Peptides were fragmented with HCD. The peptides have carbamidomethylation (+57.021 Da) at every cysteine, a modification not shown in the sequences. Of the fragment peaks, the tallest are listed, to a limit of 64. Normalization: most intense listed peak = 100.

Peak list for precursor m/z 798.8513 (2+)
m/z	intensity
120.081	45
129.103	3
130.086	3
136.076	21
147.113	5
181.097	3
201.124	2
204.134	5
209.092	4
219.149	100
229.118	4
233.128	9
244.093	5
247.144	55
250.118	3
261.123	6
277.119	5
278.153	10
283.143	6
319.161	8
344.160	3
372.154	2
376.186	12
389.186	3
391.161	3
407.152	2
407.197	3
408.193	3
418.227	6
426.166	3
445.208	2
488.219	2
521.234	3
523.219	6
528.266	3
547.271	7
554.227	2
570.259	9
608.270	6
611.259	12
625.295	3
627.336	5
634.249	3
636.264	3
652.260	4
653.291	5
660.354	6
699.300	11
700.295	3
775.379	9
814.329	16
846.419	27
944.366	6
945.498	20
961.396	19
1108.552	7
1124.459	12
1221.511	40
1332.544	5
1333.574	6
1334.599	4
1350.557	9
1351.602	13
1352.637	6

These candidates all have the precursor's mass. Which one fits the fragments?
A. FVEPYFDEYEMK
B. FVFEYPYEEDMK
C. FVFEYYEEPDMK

Option A. b and y ion matches: 13 for A, 5 for B and 4 for C.

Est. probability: 0.99
Fragment matches: 120.081 [immonium F], 129.103 [y1-H2O], 130.086 [y1-NH3], 136.076 [immonium Y], 147.113 [y1], 201.124 [VE-CO internal], 219.149 [a2], 229.118 [VE internal], 247.144 [b2], 261.123 [y2-NH3], 278.153 [y2], 376.186 [b3], 389.186 [y3-H2O], 407.197 [y3], 408.193 [PYF internal], 426.166 [YFD internal], 523.219 [PYFD internal], 570.259 [y4], 611.259 [y9++], 652.260 [PYFDE internal], 699.300 [y5], 814.329 [y6], 944.366 [y7-NH3], 961.396 [y7], 1124.459 [y8], 1221.511 [y9], 1332.544 [y10-H2O], 1350.557 [y10]
Likely co-fragmented peptide: VFENYVADIEVDGK/2 at m/z 799.39, with 204.134 [y2], 319.161 [y3], 418.227 [y4], 547.271 [y5], 653.291 [b5], 660.354 [y6], 775.379 [y7], 846.419 [y8], 1108.552 [y10]